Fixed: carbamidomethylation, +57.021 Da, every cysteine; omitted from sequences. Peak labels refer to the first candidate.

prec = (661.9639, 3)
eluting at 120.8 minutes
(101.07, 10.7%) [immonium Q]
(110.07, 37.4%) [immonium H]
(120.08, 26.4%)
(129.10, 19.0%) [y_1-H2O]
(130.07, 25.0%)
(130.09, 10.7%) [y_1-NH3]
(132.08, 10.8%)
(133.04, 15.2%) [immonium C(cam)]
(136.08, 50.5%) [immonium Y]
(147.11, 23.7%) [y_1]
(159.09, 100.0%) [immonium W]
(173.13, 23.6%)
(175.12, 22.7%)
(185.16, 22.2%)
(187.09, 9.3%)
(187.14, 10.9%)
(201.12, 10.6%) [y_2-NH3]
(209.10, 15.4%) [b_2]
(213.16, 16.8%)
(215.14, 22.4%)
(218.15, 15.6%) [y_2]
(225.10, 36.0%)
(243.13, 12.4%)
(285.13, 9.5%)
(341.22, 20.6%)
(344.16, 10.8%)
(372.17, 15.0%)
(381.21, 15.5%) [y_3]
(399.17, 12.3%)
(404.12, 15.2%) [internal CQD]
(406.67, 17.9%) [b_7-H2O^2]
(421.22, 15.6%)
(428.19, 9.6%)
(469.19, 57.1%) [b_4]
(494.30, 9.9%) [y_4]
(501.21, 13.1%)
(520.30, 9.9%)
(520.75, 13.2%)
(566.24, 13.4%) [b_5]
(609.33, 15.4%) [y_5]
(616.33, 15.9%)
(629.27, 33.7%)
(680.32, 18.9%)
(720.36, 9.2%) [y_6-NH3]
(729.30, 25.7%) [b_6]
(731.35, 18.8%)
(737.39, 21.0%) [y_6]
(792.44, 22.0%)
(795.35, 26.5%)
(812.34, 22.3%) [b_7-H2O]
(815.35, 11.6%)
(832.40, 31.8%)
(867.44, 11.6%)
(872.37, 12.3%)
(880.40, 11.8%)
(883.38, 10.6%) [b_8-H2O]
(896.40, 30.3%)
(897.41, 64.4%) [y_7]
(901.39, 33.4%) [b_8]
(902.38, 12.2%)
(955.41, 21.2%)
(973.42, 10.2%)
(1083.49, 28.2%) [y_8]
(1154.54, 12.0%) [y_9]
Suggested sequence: HAMEPYTAWCQDLYAK
Match probability: 99%
PTMs: only the fixed ones | Error: +2.2 ppm | Explained intensity: 51% | Bond coverage: 13 of 15 | From protein: MICOS complex subunit (APOO, A0A8V0XI49) | Taxon: Gallus gallus
Probable co-eluting peptide: SHFEQWGTLTDCVVM(+15.99)R, charge 3, m/z 661.30; its peaks: 175.12 y_1; 225.10 b_2; 372.17 b_3; 421.22 y_3; 501.21 b_4; 629.27 b_5; 680.32 y_5; 795.35 y_6; 815.35 b_6; 872.37 b_7; 896.40 y_7; 973.42 b_8

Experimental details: Conditions of this sample: organism: Gallus gallus; fraction: high-pH fraction 7. The sample was digested using trypsin. The measurements used Q Exactive as the mass spectrometer and HCD for fragmentation.